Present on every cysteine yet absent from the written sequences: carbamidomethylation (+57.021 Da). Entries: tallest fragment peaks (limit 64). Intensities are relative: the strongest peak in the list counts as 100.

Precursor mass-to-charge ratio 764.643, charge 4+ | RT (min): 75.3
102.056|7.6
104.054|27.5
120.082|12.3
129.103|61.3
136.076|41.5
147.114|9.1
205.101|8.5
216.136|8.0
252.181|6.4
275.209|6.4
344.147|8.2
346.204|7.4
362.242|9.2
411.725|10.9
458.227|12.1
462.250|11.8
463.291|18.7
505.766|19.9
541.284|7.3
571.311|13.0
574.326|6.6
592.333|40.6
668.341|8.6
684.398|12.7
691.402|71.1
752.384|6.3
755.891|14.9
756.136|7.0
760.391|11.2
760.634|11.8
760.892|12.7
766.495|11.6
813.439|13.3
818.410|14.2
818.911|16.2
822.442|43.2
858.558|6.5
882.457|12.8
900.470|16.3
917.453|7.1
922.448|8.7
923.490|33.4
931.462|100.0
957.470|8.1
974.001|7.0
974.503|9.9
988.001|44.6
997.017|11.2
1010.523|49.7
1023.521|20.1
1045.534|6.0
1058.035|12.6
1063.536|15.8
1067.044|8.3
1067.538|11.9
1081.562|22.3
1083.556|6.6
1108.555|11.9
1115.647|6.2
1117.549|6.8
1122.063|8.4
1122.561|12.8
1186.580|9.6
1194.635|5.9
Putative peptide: KVDDLLESYMGIRDPELASTMVETSKK
Confidence in the match: firm
PTMs: none | Bond coverage: 19 of 26 | Organism: Homo sapiens
Fragment ions:
* 102.056 = Imm-E
* 104.054 = Imm-M
* 129.103 = y1-H2O
* 136.076 = Imm-Y
* 147.114 = y1
* 216.136 = internal SK
* 275.209 = y2
* 344.147 = internal DDL
* 346.204 = y6++
* 362.242 = y3
* 411.725 = y7++
* 458.227 = b4
* 462.250 = y8++
* 463.291 = y4
* 505.766 = y9++
* 541.284 = y10++
* 571.311 = b5
* 574.326 = y5-H2O
* 592.333 = y5
* 684.398 = b6
* 691.402 = y6
* 752.384 = b13-NH3++
* 760.391 = p-NH3++++
* 760.892 = b13++
* 813.439 = b7
* 818.410 = b14++
* 818.911 = b14++ 13C
* 822.442 = y7
* 882.457 = b8-H2O
* 900.470 = b8
* 922.448 = b16-H2O++
* 923.490 = y8
* 931.462 = b16++
* 988.001 = b17++
* 997.017 = y18++
* 1010.523 = y9
* 1023.521 = b18++
* 1045.534 = b9-H2O
* 1058.035 = b19-H2O++
* 1063.536 = b9
* 1067.044 = b19++
* 1067.538 = b19++ 13C
* 1081.562 = y10
* 1108.555 = b20-H2O++
* 1122.063 = y20++
* 1122.561 = y20++ 13C
* 1186.580 = y21++
* 1194.635 = y11

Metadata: The origin of the sample is Homo sapiens. Sample conditions: extract: whole proteome; method: triplex SILAC (light/medium/heavy), basic reversed-phase fractionation, Q Exactive; silac mix: light DMSO, medium lenalidomide 1 uM, heavy lenalidomide 10 uM; fraction: 14. Digestion protease: trypsin. Fragmentation method: HCD.